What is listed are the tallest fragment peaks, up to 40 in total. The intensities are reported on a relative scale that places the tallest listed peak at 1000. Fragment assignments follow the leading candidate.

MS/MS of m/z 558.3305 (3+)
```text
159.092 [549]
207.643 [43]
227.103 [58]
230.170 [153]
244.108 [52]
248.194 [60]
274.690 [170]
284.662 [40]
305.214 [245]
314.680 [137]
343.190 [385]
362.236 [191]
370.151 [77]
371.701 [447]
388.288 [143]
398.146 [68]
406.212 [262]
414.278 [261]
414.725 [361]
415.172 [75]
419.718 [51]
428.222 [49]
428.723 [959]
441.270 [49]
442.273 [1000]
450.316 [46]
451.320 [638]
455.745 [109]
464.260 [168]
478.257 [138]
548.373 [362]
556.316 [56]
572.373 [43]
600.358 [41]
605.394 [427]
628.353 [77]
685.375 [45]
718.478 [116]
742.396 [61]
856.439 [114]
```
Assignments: 451.320 y1, 548.373 y2, 274.690 y2(2+), 605.394 y3, 718.478 y4, 442.273 b1, 628.353 b2, 314.680 b2(2+), 685.375 b3, 343.190 b3(2+), 742.396 b4, 371.701 b4(2+), 856.439 b5, 428.723 b5(2+), 478.257 b6(2+), 419.718 b5-18(2+), 414.278 a1, 600.358 a2, 244.108 internal-WG, 415.172 internal-WGGN, 159.092 W immonium, 305.214 tag ion
Peptide: (+304.21)-HWGGNVLGPK(+304.21)
ID confidence: 0.99
PTMs: a TMTpro tag on the N-terminus and a TMTpro tag on K10 | Chemical formula: C65[13C]14H123N17[15N]4O18 | Monoisotopic mass: 1671.9706 Da | Backbone bonds with an ion: 9 of 9 | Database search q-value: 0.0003

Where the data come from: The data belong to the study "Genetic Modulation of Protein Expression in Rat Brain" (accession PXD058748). Material from Rattus norvegicus was analysed. The sample: material: whole brain. Digest: trypsin. Spectra from Orbitrap Fusion, fragmentation method HCD.